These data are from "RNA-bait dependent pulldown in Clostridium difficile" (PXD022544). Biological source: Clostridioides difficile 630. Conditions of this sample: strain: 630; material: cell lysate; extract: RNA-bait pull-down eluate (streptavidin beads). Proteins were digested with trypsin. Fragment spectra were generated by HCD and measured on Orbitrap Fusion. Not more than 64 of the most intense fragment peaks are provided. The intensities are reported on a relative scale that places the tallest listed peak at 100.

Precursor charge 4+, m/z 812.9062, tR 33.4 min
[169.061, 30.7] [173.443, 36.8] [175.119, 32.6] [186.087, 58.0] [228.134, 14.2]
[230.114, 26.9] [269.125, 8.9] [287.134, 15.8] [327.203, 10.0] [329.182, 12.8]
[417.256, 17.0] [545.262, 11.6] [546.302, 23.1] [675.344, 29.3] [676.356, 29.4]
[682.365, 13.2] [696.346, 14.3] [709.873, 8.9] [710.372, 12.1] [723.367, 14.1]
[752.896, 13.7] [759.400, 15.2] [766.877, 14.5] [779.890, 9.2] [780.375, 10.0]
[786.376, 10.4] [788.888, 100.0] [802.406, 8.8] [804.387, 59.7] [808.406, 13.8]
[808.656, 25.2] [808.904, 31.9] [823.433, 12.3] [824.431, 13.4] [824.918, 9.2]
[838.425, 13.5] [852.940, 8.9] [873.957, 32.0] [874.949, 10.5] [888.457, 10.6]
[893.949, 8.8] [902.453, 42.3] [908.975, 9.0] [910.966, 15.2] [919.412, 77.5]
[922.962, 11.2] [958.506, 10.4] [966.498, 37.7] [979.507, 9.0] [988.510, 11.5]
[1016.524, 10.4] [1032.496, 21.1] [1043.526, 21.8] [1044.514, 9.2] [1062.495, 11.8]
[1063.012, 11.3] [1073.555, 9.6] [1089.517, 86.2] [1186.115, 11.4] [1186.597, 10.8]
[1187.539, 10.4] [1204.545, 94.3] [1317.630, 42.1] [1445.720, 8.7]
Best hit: unknown
Neutral mass: 3247.596 Da